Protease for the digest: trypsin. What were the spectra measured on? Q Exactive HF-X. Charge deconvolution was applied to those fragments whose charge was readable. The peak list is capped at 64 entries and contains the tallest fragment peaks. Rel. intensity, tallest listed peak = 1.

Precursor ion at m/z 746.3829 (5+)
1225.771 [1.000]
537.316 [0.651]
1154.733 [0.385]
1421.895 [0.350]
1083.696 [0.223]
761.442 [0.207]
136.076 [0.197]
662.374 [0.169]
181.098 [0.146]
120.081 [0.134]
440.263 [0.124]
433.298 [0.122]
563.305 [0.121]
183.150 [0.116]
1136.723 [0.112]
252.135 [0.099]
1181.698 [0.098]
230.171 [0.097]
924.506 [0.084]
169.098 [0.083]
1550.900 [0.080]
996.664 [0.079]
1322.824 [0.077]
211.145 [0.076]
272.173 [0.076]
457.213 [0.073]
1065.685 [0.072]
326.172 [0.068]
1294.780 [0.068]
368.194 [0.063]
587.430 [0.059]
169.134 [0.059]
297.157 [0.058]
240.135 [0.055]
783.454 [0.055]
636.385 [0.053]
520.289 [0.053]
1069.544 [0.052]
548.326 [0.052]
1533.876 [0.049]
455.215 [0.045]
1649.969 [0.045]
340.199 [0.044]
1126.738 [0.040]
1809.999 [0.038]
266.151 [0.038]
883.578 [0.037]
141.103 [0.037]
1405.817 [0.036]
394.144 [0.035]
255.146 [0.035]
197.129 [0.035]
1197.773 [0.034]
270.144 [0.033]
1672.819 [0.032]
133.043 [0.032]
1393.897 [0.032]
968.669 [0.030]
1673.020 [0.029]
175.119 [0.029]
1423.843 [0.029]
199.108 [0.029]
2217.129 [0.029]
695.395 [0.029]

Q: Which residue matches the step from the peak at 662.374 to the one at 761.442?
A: Here the gap is 99.068, a match for valine (V) with its residue mass of 99.068.

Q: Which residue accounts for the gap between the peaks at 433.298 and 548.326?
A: The gap amounts to 115.028; the matching residue is aspartate (D) at residue mass 115.027.

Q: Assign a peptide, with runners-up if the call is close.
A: (tmt)-GFEVVYM(ox)TEPIDEYC(cam)VQQLK(tmt)EFDGK(tmt) (prob. 0.99)

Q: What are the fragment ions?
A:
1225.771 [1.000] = none
537.316 [0.651] = none
1154.733 [0.385] = none
1421.895 [0.350] = none
1083.696 [0.223] = none
761.442 [0.207] = b5
136.076 [0.197] = Imm-Y
662.374 [0.169] = b4
181.098 [0.146] = none
120.081 [0.134] = Imm-F
440.263 [0.124] = none
433.298 [0.122] = y2
563.305 [0.121] = b3
183.150 [0.116] = none
1136.723 [0.112] = none
252.135 [0.099] = none
1181.698 [0.098] = y6
230.171 [0.097] = whole tag
924.506 [0.084] = b6
169.098 [0.083] = none
1550.900 [0.080] = y9
996.664 [0.079] = none
1322.824 [0.077] = none
211.145 [0.076] = none
272.173 [0.076] = none
457.213 [0.073] = none
1065.685 [0.072] = none
326.172 [0.068] = internal PID
1294.780 [0.068] = y7
368.194 [0.063] = none
587.430 [0.059] = none
169.134 [0.059] = none
297.157 [0.058] = none
240.135 [0.055] = none
783.454 [0.055] = none
636.385 [0.053] = none
520.289 [0.053] = none
1069.544 [0.052] = none
548.326 [0.052] = y3
1533.876 [0.049] = y9-NH3
455.215 [0.045] = internal EPID
1649.969 [0.045] = y10
340.199 [0.044] = none
1126.738 [0.040] = none
1809.999 [0.038] = y11
266.151 [0.038] = y3-NH3++
883.578 [0.037] = none
141.103 [0.037] = none
1405.817 [0.036] = y8-NH3
394.144 [0.035] = none
255.146 [0.035] = none
197.129 [0.035] = none
1197.773 [0.034] = none
270.144 [0.033] = none
1672.819 [0.032] = none
133.043 [0.032] = Imm-C(cam)
1393.897 [0.032] = none
968.669 [0.030] = none
1673.020 [0.029] = none
175.119 [0.029] = none
1423.843 [0.029] = none
199.108 [0.029] = none
2217.129 [0.029] = y14
695.395 [0.029] = y4

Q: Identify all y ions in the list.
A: y2, y3, y4, y6, y7, y9, y10, y11 and y14.